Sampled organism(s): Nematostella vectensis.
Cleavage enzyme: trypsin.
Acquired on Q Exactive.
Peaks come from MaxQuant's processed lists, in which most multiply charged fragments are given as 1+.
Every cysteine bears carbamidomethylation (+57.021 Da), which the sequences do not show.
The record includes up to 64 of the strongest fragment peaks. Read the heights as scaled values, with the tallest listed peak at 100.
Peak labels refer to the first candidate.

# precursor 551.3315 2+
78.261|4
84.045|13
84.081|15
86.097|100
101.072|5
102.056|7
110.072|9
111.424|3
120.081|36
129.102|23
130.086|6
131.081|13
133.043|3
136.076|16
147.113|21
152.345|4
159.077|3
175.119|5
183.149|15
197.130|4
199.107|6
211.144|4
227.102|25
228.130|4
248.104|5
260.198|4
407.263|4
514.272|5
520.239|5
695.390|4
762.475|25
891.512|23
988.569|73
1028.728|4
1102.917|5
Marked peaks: y1 +K (147.113); y3 +LF (407.263); y6 +ILE (762.475); y7 +E (891.512); y8 +P (988.569); b2 +LP (211.144); b6 (695.390); y1-H2O (129.102); y1-NH3 (130.086); a2 (183.149); int(PE-CO) (199.107); int(PE) (227.102); imm. E-H2O (84.045); imm. K-NH3 (84.081); imm. L/I (86.097); imm. E (102.056); imm. F (120.081)
Leading candidate: LPEILELFK
Estimated confidence: 98%
Elemental formula: C54H88N10O14
Matched intensity: 80%
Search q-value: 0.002
Protein match: JmjC domain-containing protein (NEMVEDRAFT_v1g244906, A7SFI3)
Location: 472-480
Taxon: Nematostella vectensis
Termini: one end was not made by the enzyme